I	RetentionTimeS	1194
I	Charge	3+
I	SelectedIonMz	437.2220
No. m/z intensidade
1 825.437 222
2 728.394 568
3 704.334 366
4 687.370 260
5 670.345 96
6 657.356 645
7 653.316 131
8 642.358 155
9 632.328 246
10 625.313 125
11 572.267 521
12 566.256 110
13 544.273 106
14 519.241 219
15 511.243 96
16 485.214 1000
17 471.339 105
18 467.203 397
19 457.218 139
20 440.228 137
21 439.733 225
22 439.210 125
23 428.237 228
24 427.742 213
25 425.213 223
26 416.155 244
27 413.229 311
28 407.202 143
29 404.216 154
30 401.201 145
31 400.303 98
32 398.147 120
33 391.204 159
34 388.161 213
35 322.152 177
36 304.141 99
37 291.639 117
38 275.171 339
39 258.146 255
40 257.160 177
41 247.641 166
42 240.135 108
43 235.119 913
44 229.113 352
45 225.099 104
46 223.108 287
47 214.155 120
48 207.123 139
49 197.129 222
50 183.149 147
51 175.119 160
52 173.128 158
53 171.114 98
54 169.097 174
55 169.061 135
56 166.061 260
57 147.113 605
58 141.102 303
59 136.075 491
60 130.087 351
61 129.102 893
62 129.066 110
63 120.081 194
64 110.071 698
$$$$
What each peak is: 147.11 y1, 275.17 y2, 404.22 y3, 544.27 y5, 657.36 y6, 728.39 y7, 825.44 y8, 413.23 y8++, 235.12 b2, 322.15 b3, 485.21 b4, 291.64 b5++, 653.32 b6, 129.10 y1-H2O, 130.09 y1-NH3, 257.16 y2-H2O, 258.15 y2-NH3, 304.14 b3-H2O, 467.20 b4-H2O, 207.12 a2, 457.22 a4, 625.31 a6, 141.10 int PA-CO, 169.10 int PA, 225.10 int HS, 388.16 int HSY, 110.07 imm(H), 136.08 imm(Y)
Best hit: PHSYPALS(-h2o)AEQK
Est. probability: 0.80
Next best: PHSYPALSAE(-h2o)QK (0.05); another sequence or form (0.15)
Measured neutral mass: 1308.644 Da

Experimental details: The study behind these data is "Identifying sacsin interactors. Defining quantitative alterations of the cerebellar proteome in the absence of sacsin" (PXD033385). Organisms in this study: Homo sapiens and Mus musculus. Sample conditions: strain: C57BL/6; material: cerebellum; genotype: Sacs knockout; extract: whole tissue lysate (8 M urea); method: Orbitrap Exploris 480. Proteolytic enzyme: trypsin. The peptide ions were fragmented by HCD.